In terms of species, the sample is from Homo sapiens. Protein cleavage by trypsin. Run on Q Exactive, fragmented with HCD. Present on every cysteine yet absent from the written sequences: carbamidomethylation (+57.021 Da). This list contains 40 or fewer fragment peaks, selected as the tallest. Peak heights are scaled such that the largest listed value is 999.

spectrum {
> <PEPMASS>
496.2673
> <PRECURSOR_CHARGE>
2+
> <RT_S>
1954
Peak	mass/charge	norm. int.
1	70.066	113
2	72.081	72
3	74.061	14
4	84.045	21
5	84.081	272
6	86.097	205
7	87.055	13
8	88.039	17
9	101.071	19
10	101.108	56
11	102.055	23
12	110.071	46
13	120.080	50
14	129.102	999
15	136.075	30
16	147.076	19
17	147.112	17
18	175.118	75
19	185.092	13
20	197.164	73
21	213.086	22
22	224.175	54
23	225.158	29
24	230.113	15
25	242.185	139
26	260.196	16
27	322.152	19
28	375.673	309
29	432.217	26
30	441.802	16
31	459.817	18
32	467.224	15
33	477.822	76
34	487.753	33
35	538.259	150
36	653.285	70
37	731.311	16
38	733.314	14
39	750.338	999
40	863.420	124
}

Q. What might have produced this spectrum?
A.
  KLPDAYER: 0.90

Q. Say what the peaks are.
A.
| m/z | ion |
|---|---|
| 70.066 | imm. P |
| 84.045 | imm. E-H2O |
| 84.081 | imm. K-NH3 |
| 86.097 | imm. L/I |
| 88.039 | imm. D |
| 101.108 | a1 |
| 102.055 | imm. E |
| 136.075 | imm. Y |
| 175.118 | y1 |
| 185.092 | internal PD-CO |
| 213.086 | internal PD |
| 224.175 | b2-H2O |
| 225.158 | b2-NH3 |
| 242.185 | b2 |
| 375.673 | y6²⁺ |
| 432.217 | y7²⁺ |
| 467.224 | y3 |
| 487.753 | parent-NH3²⁺ |
| 538.259 | y4 |
| 653.285 | y5 |
| 733.314 | y6-NH3 |
| 750.338 | y6 |
| 863.420 | y7 |